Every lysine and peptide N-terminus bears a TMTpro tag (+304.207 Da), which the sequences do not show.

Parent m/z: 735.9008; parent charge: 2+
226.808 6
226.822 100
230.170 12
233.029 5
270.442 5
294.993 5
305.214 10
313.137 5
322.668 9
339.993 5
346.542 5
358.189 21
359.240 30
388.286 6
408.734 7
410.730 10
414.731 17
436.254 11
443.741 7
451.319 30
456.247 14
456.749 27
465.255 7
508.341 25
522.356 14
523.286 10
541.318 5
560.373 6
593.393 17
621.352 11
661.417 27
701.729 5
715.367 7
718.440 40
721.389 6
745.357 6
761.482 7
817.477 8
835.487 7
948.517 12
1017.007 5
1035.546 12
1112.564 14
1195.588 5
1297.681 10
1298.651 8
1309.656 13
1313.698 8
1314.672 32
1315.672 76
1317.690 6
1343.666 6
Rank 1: MSPTIYDIAR
How sure: highly likely, 90%
Chemical formula: C59[13C]7H108N14[15N]2O19S | Calculated mass: 1469.7873 Da | Error: -0.2 ppm | Share of listed intensity explained: 14% | Cleavages seen: 4 of 9 | Measured neutral mass: 1469.787 Da | Order not fixed by the main ion series: P3-T4, I5-D7, I8-R10
What each peak is:
359.240 → y3
948.517 → y8
1035.546 → y9
436.254 → b1
523.286 → b2
721.389 → b4
1112.564 → b7
305.214 → intact tag

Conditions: The digestion used trypsin. Mass spectrometer: Orbitrap Fusion Lumos.